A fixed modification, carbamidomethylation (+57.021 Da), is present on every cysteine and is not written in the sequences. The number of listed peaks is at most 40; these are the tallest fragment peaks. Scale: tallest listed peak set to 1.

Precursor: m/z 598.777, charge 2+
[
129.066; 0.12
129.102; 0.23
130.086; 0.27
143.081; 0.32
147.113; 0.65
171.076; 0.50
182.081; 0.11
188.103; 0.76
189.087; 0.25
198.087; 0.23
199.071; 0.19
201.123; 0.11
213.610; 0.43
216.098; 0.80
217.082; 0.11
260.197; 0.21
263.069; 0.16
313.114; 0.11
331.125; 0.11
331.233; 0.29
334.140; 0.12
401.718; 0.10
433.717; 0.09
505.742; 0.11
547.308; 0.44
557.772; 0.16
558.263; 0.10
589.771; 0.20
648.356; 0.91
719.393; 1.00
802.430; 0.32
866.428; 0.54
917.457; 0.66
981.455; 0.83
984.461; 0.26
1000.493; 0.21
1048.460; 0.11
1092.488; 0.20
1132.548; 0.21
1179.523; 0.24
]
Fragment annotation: 147.113 is y1 +K | 260.197 is y2 +L | 331.233 is y3 +A | 547.308 is y5 +SE | 648.356 is y6 +T | 719.393 is y7 +A | 866.428 is y8 +M[+15.9949] | 433.717 is y8^2 | 981.455 is y9 +D | 216.098 is b2 +NT | 331.125 is b3 +D | 129.102 is y1-H2O | 130.086 is y1-NH3 | 802.430 is y8-CH4SO | 401.718 is y8-CH4SO^2 | 917.457 is y9-CH4SO | 198.087 is b2-H2O | 199.071 is b2-NH3 | 313.114 is b3-H2O | 188.103 is a2 | 589.771 is parent-H2O^2 | 171.076 is internal-TS-H2O | 189.087 is internal-TS | 217.082 is internal-TD | 263.069 is internal-DM[+15.9949]
Call: NTDM[+15.9949]ATSEALK (confident, 99%)
Bonds covered: 8 of 10 | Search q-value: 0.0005 | Neutral mass: 1195.539 Da | Specificity: one end was not made by the enzyme | Order taken from the database: N1-T2, S7-E8

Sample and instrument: The sample derives from Homo sapiens. Experimental condition: strain: U2OS; material: cell lysate pull-down (bound fraction); extract: nanotrap immunoprecipitation. The digestion used trypsin. Note that the instrument was Q Exactive HF. The software merged each recognised isotope cluster into one peak at charge 1.